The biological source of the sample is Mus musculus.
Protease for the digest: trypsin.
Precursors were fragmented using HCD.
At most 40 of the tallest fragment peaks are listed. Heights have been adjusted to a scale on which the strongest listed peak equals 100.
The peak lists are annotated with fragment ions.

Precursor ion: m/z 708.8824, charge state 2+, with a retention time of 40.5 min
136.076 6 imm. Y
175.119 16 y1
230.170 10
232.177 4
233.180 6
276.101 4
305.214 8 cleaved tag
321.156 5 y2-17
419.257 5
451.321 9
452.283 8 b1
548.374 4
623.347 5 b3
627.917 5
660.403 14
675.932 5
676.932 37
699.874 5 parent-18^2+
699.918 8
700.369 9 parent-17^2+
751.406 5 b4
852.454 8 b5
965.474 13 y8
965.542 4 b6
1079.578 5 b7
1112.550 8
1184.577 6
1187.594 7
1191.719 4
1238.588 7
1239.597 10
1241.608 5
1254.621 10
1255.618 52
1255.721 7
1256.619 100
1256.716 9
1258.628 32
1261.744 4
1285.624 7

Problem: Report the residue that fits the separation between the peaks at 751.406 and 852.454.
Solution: The observed gap, 101.048, agrees with the residue mass of threonine (T), 101.048.

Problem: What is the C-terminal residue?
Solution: R, arginine.

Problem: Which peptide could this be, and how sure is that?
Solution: (+304.21)-FGNQTLNYR, near certain